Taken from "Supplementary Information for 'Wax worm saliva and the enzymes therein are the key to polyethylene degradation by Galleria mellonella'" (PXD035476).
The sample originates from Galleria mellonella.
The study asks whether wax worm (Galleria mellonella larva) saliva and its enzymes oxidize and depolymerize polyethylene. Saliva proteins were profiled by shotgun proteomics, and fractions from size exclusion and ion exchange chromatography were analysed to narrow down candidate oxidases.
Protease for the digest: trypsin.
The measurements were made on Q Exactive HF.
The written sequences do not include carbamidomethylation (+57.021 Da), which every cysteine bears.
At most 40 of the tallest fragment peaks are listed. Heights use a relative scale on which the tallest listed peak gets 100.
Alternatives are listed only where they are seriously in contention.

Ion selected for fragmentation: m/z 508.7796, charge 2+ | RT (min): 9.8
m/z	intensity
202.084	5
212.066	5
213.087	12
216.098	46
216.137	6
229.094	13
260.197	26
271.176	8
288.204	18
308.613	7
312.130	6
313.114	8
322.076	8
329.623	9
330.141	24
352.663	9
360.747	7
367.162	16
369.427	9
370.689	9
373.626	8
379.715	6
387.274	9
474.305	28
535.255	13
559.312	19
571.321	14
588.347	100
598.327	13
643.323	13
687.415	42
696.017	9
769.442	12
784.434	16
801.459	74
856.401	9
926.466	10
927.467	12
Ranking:
* TNNVNSVIR (high)
Elemental formula: C41H73N15O15 | Mass error: +3.5 ppm | Bond coverage: 6 of 8 | Source protein: Alpha-mannosidase (LOC113511409, A0ABM3MAW4) | Position in protein: 802-810 | Measured neutral mass: 1015.545 Da
Identified fragments:
202.084	5	int. NS
212.066	5	none
213.087	12	none
216.098	46	b2+
216.137	6	none
229.094	13	int. NN
260.197	26	none
271.176	8	y2-NH3+
288.204	18	y2+
308.613	7	none
312.130	6	b3-H2O+
313.114	8	b3-NH3+
322.076	8	none
329.623	9	none
330.141	24	b3+
352.663	9	none
360.747	7	none
367.162	16	none
369.427	9	none
370.689	9	none
373.626	8	none
379.715	6	none
387.274	9	y3+
474.305	28	y4+
535.255	13	none
559.312	19	none
571.321	14	y5-NH3+
588.347	100	y5+
598.327	13	none
643.323	13	none
687.415	42	y6+
696.017	9	none
769.442	12	none
784.434	16	y7-NH3+
801.459	74	y7+
856.401	9	none
926.466	10	none
927.467	12	none